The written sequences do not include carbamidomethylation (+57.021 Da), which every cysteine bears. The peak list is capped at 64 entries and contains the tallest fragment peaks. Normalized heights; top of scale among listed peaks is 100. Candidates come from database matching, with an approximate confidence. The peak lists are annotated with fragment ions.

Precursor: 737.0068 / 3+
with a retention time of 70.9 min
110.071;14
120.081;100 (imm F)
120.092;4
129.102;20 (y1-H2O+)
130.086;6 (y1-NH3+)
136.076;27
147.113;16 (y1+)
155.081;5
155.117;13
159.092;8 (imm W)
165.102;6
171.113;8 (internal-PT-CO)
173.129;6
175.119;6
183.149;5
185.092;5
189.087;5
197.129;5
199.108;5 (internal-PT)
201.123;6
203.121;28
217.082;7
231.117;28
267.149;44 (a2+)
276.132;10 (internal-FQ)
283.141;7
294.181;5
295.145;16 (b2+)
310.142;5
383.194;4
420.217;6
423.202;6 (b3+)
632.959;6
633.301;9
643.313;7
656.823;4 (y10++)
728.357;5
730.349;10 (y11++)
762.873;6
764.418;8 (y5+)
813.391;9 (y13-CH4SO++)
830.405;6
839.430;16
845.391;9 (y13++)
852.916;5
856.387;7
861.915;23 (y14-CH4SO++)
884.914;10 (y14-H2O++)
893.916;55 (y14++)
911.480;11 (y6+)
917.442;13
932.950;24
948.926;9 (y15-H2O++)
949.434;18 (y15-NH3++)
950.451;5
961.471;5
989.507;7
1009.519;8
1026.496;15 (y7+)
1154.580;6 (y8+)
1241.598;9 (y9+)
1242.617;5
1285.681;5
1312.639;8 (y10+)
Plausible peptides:
* FFQPTEM[+15.9949]ASQDFFQRWK (almost certain)
Chemical formula: C103H141N25O28S
Calculated monoisotopic mass: 2208.0099 Da
Intensity explained: 57%
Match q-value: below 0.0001
Neutral mass: 2207.999 Da

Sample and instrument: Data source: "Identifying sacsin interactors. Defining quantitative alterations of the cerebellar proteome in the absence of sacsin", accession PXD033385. The study's record names Homo sapiens and Mus musculus. Sample conditions: strain: C57BL/6; material: cerebellum; genotype: wild type; extract: whole tissue lysate (8 M urea); method: Orbitrap Exploris 480. Cleavage enzyme: trypsin. The fragments were produced by HCD.